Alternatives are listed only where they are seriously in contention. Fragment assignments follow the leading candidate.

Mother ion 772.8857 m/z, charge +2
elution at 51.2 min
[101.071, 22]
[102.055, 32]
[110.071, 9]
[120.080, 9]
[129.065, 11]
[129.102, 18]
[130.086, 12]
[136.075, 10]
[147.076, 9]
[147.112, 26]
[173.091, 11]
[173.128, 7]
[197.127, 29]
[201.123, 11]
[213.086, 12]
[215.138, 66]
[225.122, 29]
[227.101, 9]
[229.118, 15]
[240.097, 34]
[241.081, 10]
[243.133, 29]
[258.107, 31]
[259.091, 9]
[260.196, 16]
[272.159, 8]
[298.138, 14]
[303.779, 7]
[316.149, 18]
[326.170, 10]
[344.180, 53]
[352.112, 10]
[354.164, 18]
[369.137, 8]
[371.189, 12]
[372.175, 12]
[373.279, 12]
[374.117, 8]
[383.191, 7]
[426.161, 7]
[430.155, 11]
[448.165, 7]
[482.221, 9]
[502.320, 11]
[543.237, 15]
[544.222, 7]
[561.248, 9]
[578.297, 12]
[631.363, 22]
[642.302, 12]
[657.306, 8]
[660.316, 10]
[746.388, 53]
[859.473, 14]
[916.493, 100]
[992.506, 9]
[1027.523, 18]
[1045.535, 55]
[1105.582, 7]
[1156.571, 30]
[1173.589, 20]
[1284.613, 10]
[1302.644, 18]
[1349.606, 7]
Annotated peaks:
101.071,imm(Q)
102.055,a1
129.102,y1-H2O
130.086,y1-NH3
147.112,y1
201.123,internal LD-CO
215.138,a2
225.122,b2-H2O
229.118,internal LD
240.097,internal EQ-H2O
241.081,internal EE-H2O
243.133,b2
258.107,internal EQ
259.091,internal EE
260.196,y2
344.180,a3
354.164,b3-H2O
371.189,internal LEQ
372.175,b3
373.279,y3
374.117,internal DEE
482.221,b4-H2O
502.320,y4
578.297,y10-H2O++
631.363,y5
746.388,y6
859.473,y7
916.493,y8
1027.523,y9-H2O
1045.535,y9
1156.571,y10-NH3
1173.589,y10
1302.644,y11
Candidates, best first:
  ELEQEGLDEELLK (prob. 99%)
Modified residues: none
Monoisotopic mass: 1543.7617 Da
Precursor mass error: -3.2 ppm
Explained intensity: 73%
Cleavages seen: 11 of 12
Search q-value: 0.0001
Protein match: Charged multivesicular body protein 4b-like (LOC116300389, A0A6P8IEC3)
Observed mass: 1543.757 Da
Specificity: one end was not made by the enzyme

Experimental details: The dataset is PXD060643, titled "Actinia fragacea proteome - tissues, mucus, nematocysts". The sample was obtained from Actinia fragacea. Recorded for this sample: extract: SDT buffer protein extract, trypsin digest. The proteins were cleaved with trypsin. Tandem mass spectra were obtained on Q Exactive HF by means of HCD fragmentation.